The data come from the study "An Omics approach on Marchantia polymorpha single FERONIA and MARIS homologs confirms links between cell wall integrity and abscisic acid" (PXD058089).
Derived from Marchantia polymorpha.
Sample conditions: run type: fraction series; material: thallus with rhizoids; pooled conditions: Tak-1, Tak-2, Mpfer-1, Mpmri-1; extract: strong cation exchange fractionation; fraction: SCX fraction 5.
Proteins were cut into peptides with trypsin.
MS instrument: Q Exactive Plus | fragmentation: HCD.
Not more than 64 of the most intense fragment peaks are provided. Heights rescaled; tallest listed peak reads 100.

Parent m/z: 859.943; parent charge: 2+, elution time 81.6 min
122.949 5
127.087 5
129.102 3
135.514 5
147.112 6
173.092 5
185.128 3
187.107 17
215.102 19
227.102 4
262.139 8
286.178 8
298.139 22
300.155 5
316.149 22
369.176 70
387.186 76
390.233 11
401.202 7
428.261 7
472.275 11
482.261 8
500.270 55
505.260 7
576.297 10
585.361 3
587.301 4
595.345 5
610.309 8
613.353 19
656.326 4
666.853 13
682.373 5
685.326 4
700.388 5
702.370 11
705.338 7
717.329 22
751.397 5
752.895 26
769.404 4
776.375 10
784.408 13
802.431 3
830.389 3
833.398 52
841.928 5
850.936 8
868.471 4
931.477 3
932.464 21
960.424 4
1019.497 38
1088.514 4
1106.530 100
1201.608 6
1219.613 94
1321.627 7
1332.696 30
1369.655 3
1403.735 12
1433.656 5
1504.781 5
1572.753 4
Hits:
  DVTAILSSVGAEADKDK (confidence 0.99)
Modified residues: none | Molecular formula: C72H123N19O29 | Calculated mass: 1717.8734 Da | Bonds covered: 16 of 16 | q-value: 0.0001 | Protein match: Uncharacterized protein (AXG93_2145s1470, A0A176VYG5) | Position in protein: 22-38 | Organism: Marchantia polymorpha | Order not fixed by the main ion series: none
What each peak is:
122.949 5 ?
127.087 5 ?
129.102 3 y1-H2O
135.514 5 ?
147.112 6 y1
173.092 5 internal TA
185.128 3 internal AI
187.107 17 a2
215.102 19 b2
227.102 4 ?
262.139 8 y2
286.178 8 ?
298.139 22 b3-H2O
300.155 5 ?
316.149 22 b3
369.176 70 b4-H2O
387.186 76 b4
390.233 11 y3
401.202 7 ?
428.261 7 ?
472.275 11 a5
482.261 8 b5-H2O
500.270 55 b5
505.260 7 y4
576.297 10 y5
585.361 3 a6
587.301 4 ?
595.345 5 b6-H2O
610.309 8 y12^2+
613.353 19 b6
656.326 4 ?
666.853 13 y13^2+
682.373 5 b7-H2O
685.326 4 ?
700.388 5 b7
702.370 11 y14^2+
705.338 7 y6
717.329 22 ?
751.397 5 ?
752.895 26 y15^2+
769.404 4 b8-H2O
776.375 10 y7
784.408 13 ?
802.431 3 y16^2+
830.389 3 ?
833.398 52 y8
841.928 5 ?
850.936 8 precursor-H2O^2+
868.471 4 b9-H2O
931.477 3 ?
932.464 21 y9
960.424 4 ?
1019.497 38 y10
1088.514 4 y11-H2O
1106.530 100 y11
1201.608 6 y12-H2O
1219.613 94 y12
1321.627 7 ?
1332.696 30 y13
1369.655 3 ?
1403.735 12 y14
1433.656 5 ?
1504.781 5 y15
1572.753 4 ?
Looks chimeric with: VWPEEM[+15.9949]FPMQPVGR (2+, m/z 859.91): y4 (428.26); y7 (784.41); y8 (931.48); y12 (1433.66)